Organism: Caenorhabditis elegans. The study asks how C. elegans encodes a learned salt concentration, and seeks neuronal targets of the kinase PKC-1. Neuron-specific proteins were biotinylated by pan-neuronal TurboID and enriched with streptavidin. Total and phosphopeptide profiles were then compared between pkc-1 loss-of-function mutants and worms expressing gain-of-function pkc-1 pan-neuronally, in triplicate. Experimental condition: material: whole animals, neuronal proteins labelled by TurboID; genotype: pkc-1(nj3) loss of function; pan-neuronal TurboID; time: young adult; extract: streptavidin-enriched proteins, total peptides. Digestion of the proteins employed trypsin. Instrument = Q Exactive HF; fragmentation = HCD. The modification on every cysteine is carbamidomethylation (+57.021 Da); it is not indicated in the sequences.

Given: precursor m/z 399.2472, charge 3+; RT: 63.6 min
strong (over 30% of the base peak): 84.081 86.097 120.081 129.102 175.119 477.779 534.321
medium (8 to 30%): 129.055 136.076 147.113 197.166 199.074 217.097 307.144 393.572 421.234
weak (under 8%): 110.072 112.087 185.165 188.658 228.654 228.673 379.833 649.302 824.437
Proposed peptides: {"KIIGQIRPDR": "90%"}
Elemental formula: C52H94N18O14 | Precursor mass error: +0.1 ppm | Cleavages seen: 4 of 9 | Taxon: Caenorhabditis elegans | Neutral mass: 1194.720 Da | Order taken from the database: G4-D9
Peak annotations: 84.081: Imm-K-NH3, 477.779: y8++, 86.097: Imm-L/I, 534.321: y9++, 175.119: y1, 421.234: y7++, 393.572: p-NH3+++, 824.437: y7-NH3, 112.087: Imm-R-NH3